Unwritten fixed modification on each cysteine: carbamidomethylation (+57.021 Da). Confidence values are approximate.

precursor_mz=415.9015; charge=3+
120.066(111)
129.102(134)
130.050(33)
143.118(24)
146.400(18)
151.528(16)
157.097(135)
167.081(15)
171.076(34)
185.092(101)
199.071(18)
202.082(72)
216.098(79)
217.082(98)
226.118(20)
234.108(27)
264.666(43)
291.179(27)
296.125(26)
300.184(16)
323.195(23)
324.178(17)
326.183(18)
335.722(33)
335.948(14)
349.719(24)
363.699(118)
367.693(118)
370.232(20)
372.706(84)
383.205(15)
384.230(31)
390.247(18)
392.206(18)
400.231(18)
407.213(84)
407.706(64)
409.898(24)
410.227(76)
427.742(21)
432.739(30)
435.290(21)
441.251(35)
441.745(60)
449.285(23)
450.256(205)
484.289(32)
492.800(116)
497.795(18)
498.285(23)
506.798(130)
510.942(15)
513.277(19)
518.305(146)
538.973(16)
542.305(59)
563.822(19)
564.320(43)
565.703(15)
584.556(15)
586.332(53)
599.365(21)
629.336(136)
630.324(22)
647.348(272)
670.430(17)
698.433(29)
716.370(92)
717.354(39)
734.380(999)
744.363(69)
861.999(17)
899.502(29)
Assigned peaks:
120.066 y1
216.098 y2-H2O
217.082 y2-NH3
234.108 y2
264.666 b4(2+)
291.179 b5-H2O(2+)
300.184 b5(2+)
349.719 b6(2+)
383.205 b3-NH3
384.230 b7-H2O(2+)
400.231 b3
409.898 precursor-H2O(3+)
410.227 precursor-NH3(3+)
441.251 b8-H2O(2+)
441.745 b8-NH3(2+)
450.256 b8(2+)
497.795 b9-H2O(2+)
498.285 b9-NH3(2+)
506.798 b9(2+)
563.822 b10(2+)
599.365 b5
698.433 b6
899.502 b8
Proposed peptides:
1. DRKKAVSNINT, probability 0.99
Formula: C51H92N18O18 | Precursor mass error: -0.8 ppm | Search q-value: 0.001 | Neutral mass: 1244.683 Da | Order not fixed by the main ion series: D1-K3, S7-N8

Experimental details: Proteolytic enzyme: Asp-N. The mass spectrometer used was Orbitrap Exploris 480, with HCD as the fragmentation method.